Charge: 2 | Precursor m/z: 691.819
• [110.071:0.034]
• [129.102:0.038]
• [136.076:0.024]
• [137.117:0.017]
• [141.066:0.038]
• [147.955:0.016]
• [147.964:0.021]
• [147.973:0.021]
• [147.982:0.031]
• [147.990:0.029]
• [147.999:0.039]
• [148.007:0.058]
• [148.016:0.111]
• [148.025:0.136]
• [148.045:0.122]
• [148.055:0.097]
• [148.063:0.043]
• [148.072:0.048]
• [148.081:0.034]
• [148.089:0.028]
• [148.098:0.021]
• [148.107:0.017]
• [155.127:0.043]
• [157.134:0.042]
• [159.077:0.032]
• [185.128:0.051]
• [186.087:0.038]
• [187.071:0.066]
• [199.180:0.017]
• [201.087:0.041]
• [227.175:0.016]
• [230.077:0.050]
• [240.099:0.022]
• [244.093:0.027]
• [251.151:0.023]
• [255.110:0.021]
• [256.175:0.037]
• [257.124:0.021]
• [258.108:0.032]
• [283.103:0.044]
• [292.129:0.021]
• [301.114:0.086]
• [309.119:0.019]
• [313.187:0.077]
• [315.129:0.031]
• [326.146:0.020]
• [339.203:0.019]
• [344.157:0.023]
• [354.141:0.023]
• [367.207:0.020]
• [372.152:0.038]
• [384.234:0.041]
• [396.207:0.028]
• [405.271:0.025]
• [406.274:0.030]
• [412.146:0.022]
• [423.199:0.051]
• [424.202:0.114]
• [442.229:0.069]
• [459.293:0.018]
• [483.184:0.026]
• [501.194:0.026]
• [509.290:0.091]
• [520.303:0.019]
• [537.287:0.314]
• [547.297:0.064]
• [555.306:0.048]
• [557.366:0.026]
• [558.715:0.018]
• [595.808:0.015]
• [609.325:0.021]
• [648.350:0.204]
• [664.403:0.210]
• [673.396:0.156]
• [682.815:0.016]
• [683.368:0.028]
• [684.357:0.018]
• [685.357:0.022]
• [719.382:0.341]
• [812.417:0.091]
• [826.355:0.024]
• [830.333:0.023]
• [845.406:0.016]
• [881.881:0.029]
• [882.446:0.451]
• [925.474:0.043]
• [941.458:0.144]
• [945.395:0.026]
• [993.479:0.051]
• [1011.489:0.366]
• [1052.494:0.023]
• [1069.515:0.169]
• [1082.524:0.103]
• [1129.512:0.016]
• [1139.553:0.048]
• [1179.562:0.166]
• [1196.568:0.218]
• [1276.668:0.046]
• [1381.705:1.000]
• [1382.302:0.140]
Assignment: ADGGAEYATYQTK(+8) [0.99]
Mods: a heavy SILAC label on K13
Formula: C53[13C]6H87N13[15N]2O23
Calculated monoisotopic mass: 1381.6241 Da
Bond coverage: 11 of 12
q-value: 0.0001
Assigned peaks: imm(Y) at 136.076, y1-H2O at 137.117, y1 at 155.127, a2 at 159.077, GGA internal at 186.087, b2 at 187.071, DGG internal at 230.077, GAE-H2O internal at 240.099, b3 at 244.093, y2 at 256.175, GAE internal at 258.108, b4-H2O at 283.103, b4 at 301.114, GGAE internal at 315.129, a5 at 344.157, b5-H2O at 354.141, y3-NH3 at 367.207, b5 at 372.152, y3 at 384.234, b6-H2O at 483.184, b6 at 501.194, y4 at 547.297, y5 at 648.350, p-H2O++ at 682.815, y6 at 719.382, y7 at 882.446, y8-H2O at 993.479, y8 at 1011.489, y9 at 1082.524, y10 at 1139.553, y11 at 1196.568

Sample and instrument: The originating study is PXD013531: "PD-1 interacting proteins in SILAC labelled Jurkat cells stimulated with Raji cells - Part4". The biological source of the sample is Homo sapiens. Recorded for this sample: strain: Jurkat T cells with heavy-labelled Raji B cells; material: PD-1-OST affinity-purified complexes from cell lysate; extract: Strep-Tactin affinity purification. The enzyme used for digestion was trypsin. Mass spectrometer: Orbitrap Fusion Lumos. These are deconvoluted peaks, so an ion of higher charge, the precursor included, can appear at its 1+ m/z.